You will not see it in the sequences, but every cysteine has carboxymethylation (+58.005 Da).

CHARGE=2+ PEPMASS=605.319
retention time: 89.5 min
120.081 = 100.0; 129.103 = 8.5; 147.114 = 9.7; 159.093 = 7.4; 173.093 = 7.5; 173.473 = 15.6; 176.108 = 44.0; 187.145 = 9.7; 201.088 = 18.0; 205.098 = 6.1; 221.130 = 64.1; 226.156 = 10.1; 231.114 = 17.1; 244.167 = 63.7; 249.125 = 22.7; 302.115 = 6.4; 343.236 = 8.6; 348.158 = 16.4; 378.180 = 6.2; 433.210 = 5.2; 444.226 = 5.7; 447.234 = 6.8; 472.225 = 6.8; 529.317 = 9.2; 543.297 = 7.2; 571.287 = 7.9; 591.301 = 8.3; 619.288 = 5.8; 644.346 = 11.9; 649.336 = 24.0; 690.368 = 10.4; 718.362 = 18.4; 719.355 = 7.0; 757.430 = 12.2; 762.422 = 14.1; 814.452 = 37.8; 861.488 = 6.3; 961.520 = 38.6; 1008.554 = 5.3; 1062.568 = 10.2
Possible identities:
  FTFGLDWVPK (99%)
Theoretical neutral mass: 1208.6230 Da; Intensity explained: 66%; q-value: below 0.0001; Source protein: Ubiquitin carboxyl-terminal hydrolase 5 (Usp5, P56399); Species: Mus musculus; Measured neutral mass: 1208.623 Da
Peak identities:
* 120.081 = imm(F)
* 221.130 = a(2)
* 244.167 = y(2)
* 961.520 = y(8)
* 814.452 = y(7)
* 249.125 = b(2)
* 231.114 = b(2)-H2O
* 757.430 = y(6)
* 644.346 = y(5)
* 1062.568 = y(9)
* 226.156 = y(2)-H2O
* 147.114 = y(1)
* 529.317 = y(4)
* 343.236 = y(3)
* 129.103 = y(1)-H2O
* 159.093 = imm(W)
* 472.225 = int GLDW
* 302.115 = int DW
* 378.180 = b(3)-H2O
* 205.098 = int FG
* 433.210 = int FGLD

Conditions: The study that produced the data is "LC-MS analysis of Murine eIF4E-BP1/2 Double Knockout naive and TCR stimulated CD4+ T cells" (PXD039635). Organism(s): Mus musculus. The sample: material: CD4+ T cells. For digestion, trypsin was used. MS instrument: Orbitrap Fusion.